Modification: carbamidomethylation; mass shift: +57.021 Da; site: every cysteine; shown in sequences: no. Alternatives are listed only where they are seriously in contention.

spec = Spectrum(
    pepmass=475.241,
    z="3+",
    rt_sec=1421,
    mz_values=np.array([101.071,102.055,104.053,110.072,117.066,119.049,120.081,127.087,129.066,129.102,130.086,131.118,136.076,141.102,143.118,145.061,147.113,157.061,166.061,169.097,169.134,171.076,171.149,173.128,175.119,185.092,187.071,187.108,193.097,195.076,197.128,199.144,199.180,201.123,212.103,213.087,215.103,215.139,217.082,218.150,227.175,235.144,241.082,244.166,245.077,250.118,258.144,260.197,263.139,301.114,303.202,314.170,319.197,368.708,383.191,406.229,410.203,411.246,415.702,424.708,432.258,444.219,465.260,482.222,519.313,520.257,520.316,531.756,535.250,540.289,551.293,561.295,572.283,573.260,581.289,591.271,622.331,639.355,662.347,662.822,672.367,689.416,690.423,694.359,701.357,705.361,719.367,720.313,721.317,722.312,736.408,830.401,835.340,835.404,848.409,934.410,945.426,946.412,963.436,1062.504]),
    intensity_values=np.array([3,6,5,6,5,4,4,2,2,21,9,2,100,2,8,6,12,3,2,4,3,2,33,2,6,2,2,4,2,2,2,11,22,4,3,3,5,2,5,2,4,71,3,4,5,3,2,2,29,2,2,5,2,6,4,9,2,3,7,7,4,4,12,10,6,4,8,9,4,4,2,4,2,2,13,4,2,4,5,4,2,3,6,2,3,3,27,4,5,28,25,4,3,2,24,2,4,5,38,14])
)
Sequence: VYVVDEGTEREK (0.99)
Modifications: none | Bond coverage: 10 of 11 | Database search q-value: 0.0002 | Measured neutral mass: 1422.701 Da | Order not fixed by the main ion series: R10-E11
Annotated peaks: {"Imm-E": 102.055, "y1-H2O": 129.102, "y1-NH3": 130.086, "Imm-Y": 136.076, "y1": 147.113, "int(VV-CO)": 171.149, "int(EG)": 187.071, "int(VD-CO)": 187.108, "int(VV)": 199.144, "int(VD)": 215.103, "int(DE-CO)": 217.082, "a2": 235.144, "int(DE)": 245.077, "y2-H2O": 258.144, "b2": 263.139, "int(VVD)": 314.170, "y7-H2O^2": 415.702, "y7^2": 424.708, "y3": 432.258, "int(GTER)": 444.219, "y8^2": 482.222, "y9^2": 531.756, "y4": 561.295, "y10-H2O^2": 572.283, "y10^2": 581.289, "y5": 662.347, "y11^2": 662.822, "y6-H2O": 701.357, "y6": 719.367, "y7-H2O": 830.401, "y7": 848.409, "y8-H2O": 945.426, "y8-NH3": 946.412, "y8": 963.436, "y9": 1062.504}

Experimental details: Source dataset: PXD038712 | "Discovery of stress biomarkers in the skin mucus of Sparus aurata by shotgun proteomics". The sample was taken from Sparus aurata. Proteolytic enzyme: trypsin. The instrument in this experiment was Q Exactive.